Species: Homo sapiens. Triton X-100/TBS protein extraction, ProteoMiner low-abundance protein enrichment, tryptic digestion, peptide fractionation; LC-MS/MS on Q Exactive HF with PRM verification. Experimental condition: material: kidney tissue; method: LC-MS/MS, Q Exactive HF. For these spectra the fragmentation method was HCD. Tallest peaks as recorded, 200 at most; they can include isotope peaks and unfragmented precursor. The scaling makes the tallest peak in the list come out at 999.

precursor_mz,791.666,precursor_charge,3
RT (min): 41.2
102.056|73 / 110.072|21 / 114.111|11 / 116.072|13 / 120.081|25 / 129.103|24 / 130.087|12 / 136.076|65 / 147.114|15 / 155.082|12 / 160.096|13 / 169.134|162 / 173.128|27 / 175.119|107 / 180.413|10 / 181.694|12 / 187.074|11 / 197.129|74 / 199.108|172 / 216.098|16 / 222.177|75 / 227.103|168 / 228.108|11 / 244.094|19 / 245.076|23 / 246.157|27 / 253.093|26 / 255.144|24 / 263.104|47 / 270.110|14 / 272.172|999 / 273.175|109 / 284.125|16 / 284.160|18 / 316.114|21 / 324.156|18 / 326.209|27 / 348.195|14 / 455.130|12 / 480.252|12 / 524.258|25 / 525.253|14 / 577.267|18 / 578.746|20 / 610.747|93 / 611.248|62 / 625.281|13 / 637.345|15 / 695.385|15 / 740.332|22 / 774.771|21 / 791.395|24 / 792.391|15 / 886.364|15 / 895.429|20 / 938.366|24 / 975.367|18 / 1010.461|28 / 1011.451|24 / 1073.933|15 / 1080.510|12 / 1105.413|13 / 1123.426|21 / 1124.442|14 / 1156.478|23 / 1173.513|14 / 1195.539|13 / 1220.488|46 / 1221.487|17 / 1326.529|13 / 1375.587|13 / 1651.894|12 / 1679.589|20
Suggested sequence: PEPVSDNEEDSYDEEIHDPR selected as M+1
Match confidence: probable, 90%
Mods: none
Chemical formula: C98H142N26O43
Calculated mass: 2370.9724 Da
Matched intensity: 69%
Bond coverage: 11 of 19
Species: Homo sapiens
Residues the ladder does not order: P1-E2, V4-D6, N7-E9, D10-S11, H17-D18
Marked peaks: imm(E) = 102.056 | imm(H) = 110.072 | imm(Y) = 136.076 | int PV-CO = 169.134 | y1 = 175.119 | int PV = 197.129 | a2 = 199.108 | int NE-CO = 216.098 | b2 = 227.103 | b2+i = 228.108 | int NE = 244.094 | int ED = 245.076 | int HD = 253.093 | y2-NH3 = 255.144 | y2 = 272.172 | y2+i = 273.175 | int PVS = 284.160 | b3 = 324.156 | y4 = 524.258 | y9-NH3²⁺ = 578.746 | b6 = 625.281 | y5 = 637.345 | y7 = 895.429 | y8 = 1010.461 | y9-NH3 = 1156.478 | y9 = 1173.513 | y11 = 1375.587